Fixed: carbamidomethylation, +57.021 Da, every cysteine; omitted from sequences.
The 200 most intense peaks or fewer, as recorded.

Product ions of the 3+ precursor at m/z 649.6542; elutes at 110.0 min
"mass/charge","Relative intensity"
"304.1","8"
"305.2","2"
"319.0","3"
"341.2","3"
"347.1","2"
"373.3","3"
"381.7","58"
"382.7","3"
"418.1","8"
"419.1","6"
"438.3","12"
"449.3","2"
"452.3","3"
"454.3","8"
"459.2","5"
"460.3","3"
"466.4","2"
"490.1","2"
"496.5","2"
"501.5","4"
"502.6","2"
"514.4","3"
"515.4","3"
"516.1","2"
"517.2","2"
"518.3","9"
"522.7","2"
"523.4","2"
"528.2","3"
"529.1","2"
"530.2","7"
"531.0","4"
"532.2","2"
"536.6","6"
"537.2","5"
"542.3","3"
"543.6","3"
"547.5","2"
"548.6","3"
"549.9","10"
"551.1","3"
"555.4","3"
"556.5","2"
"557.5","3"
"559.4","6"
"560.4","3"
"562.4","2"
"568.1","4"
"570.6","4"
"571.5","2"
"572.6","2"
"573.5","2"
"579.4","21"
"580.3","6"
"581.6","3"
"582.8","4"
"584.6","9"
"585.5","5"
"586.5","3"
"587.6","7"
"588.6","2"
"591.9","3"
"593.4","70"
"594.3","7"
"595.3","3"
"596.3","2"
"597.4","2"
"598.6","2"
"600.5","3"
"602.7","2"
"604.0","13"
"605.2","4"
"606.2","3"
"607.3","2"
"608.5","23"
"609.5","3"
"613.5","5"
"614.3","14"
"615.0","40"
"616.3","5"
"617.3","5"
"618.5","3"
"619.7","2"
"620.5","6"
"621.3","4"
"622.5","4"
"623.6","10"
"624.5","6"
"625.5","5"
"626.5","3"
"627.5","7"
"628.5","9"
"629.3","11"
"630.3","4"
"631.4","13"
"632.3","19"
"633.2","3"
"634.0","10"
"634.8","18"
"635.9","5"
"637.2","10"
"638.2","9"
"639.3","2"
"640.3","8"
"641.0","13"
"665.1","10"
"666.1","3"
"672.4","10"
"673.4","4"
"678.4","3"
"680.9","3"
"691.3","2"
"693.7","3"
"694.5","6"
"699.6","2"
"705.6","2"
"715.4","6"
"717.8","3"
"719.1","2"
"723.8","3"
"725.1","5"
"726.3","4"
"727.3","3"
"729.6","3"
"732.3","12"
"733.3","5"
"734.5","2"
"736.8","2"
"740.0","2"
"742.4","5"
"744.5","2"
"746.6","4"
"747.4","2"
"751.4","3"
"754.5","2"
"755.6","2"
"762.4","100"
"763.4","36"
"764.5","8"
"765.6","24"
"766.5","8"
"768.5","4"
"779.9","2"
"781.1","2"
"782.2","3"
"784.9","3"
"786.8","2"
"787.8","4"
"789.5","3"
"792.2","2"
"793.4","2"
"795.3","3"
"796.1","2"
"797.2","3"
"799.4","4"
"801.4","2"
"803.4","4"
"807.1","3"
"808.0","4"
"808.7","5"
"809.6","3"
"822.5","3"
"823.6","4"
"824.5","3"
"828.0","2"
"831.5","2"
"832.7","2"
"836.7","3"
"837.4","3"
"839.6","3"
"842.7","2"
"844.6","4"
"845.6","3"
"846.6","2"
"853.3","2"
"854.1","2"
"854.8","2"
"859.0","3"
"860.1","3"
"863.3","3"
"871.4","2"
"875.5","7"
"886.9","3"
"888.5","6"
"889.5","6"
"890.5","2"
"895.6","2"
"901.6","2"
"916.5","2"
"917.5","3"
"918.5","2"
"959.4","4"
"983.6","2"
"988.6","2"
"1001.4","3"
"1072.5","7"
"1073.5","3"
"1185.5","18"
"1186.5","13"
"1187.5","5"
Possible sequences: no reliable match

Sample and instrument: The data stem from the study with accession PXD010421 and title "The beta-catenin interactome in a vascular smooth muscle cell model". The material is from Rattus norvegicus. Sample details: strain: A10 (ATCC CRL-1476); material: aortic vascular smooth muscle cells; medium: high glucose DMEM with 10% fetal bovine serum; treatment: rabbit serum control pull-down; extract: immunoprecipitate eluate. Digested with trypsin. The mass spectrometer used was LTQ Orbitrap Elite, with CID as the fragmentation method. MS2 resolution: low (0.5 m/z tolerance).